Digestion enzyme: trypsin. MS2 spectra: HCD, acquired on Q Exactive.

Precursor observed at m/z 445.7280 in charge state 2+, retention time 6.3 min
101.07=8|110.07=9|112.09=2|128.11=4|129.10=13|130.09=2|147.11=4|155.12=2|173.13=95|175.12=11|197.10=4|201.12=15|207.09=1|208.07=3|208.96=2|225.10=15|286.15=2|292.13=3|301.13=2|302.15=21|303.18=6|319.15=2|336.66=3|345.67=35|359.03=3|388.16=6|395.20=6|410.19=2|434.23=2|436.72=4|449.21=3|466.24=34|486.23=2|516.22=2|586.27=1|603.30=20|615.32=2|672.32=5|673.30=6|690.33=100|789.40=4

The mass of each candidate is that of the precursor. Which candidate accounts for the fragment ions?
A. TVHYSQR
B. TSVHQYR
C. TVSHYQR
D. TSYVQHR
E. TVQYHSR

(C)

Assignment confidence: 99%
Fragment ions:
y5	690.33
a2	173.13
y5^2	345.67
y3	466.24
y4^2	302.15
y4	603.30
internal SH	225.10
b2	201.12
y1	175.12
imm. H	110.07
imm. Q	101.07
y6^2	395.20
y2	303.18
y5-17	673.30
internal SHY	388.16
y5-18	672.32
internal SH-28	197.10
y6	789.40
prec-18^2	436.72
y3-17	449.21
y5-18^2	336.66
internal YQ	292.13
imm. R-17	112.09
internal SHYQ	516.22
y2-17	286.15
internal HY	301.13
internal SH-18	207.09
y4-17	586.27